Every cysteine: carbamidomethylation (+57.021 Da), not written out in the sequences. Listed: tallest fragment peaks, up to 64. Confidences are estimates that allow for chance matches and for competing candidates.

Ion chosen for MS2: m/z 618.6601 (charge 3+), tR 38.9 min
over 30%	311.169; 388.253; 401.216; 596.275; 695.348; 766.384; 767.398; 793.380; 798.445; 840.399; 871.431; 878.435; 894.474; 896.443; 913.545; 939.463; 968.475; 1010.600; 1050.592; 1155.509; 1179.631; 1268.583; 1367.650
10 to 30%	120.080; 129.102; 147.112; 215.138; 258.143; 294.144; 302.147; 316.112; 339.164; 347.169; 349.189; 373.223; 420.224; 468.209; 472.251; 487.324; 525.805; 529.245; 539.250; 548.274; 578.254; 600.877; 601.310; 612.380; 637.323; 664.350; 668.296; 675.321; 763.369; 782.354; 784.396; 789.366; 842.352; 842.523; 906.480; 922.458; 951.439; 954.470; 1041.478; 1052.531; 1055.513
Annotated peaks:
mz,ion
147.112,y(1)
388.253,y(3)
487.324,y(4)
842.523,y(7)
913.545,y(8)
1050.592,y(9)
525.805,y(9)^2+
1179.631,y(10)
1367.650,b(12)
675.321,b(12)-H2O^2+
129.102,a(2)
258.143,a(3)
316.112,int(GEE)
120.080,imm. F
Top hit: VGEELFEHAQNLVLQK (confidence 90%)
PTMs: none | Chemical formula: C83H132N22O26 | Precursor error: -5.3 ppm | Explained intensity: 23% | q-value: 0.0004 | From protein: DNA-directed RNA polymerase subunit (PPAR00522_LOCUS10143, A0A6U0VHR6) | Residues: 398-413 | Precursor neutral mass: 1852.958 Da

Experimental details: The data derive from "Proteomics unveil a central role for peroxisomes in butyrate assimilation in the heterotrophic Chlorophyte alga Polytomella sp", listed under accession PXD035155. Sample source (organism): Polytomella sp. SAG 198.80. Cleaved with trypsin. Spectrometer: Q Exactive HF.